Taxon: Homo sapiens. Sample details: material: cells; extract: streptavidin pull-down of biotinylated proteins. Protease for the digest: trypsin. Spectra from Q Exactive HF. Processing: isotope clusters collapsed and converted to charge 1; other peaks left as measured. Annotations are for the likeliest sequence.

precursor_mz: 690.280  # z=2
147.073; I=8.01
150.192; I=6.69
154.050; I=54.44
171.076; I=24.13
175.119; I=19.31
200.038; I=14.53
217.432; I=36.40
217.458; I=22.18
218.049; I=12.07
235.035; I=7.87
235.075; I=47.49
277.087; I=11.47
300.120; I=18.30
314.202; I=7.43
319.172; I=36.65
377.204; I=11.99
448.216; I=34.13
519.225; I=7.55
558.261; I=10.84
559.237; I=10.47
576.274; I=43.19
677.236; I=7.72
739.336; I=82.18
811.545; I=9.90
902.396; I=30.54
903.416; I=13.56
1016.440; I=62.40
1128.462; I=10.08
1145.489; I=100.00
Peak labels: 175.119 y1 +R | 319.172 y3 +SG | 448.216 y4 +E | 576.274 y5 +Q | 739.336 y6 +Y | 902.396 y7 +Y | 1016.440 y8 +N | 1145.489 y9 +E | 235.075 b2 +SM[Oxidation] | 558.261 y5-18 | 1128.462 y9-17 | 171.076 b2-64 | 300.120 b3-64 | 277.087 internal M[Oxidation]E
Leading candidate: SM[Oxidation]ENYYQESGR
Posterior probability: 99%
Chemical formula: C56H82N16O23S
Calculated mass: 1378.5459 Da
Cleavages seen: 8 of 10
From protein: ATP-dependent DNA helicase Q1 (RECQL, P46063)
Protein positions: 394-404
Precursor neutral mass: 1378.545 Da
Residues the ladder does not order: S1-M2, S9-G10